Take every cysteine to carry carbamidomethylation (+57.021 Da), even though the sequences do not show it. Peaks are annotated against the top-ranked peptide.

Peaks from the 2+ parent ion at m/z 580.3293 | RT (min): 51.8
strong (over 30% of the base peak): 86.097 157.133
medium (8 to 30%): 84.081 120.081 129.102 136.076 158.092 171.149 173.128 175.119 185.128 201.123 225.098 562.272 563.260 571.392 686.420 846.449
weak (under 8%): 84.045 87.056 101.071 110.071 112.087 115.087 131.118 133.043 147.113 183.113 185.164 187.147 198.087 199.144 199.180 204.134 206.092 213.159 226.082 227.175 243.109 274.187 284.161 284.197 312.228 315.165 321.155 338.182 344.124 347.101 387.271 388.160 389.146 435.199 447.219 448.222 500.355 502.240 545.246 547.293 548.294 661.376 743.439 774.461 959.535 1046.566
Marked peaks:
ion	m/z
y1	175.119
y2	274.187
y3	387.271
y4	500.355
y5	571.392
y6	686.420
y7	846.449
y8	959.535
y9	1046.566
b2	201.123
y1-NH3	158.092
b2-H2O	183.113
a2	173.128
internal-AL-CO	157.133
internal-AL	185.128
internal-IV-CO	185.164
internal-LI-CO	199.180
internal-IV	213.159
internal-LI	227.175
internal-CDA	347.101
internal-LCD	389.146
immonium L/I	86.097
immonium R-NH3	112.087
immonium C(cam)	133.043
Potential peptides:
1. ISLCDALIVR | confident
Modifications: only the fixed ones | Formula: C50H90N14O15S | Monoisotopic mass: 1158.6431 Da | Error: +0.8 ppm | Explained intensity: 60% | Backbone bonds with an ion: 9 of 9 | Neutral mass: 1158.644 Da | Order not fixed by the main ion series: none

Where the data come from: Digest: trypsin. The data were collected using HCD fragmentation.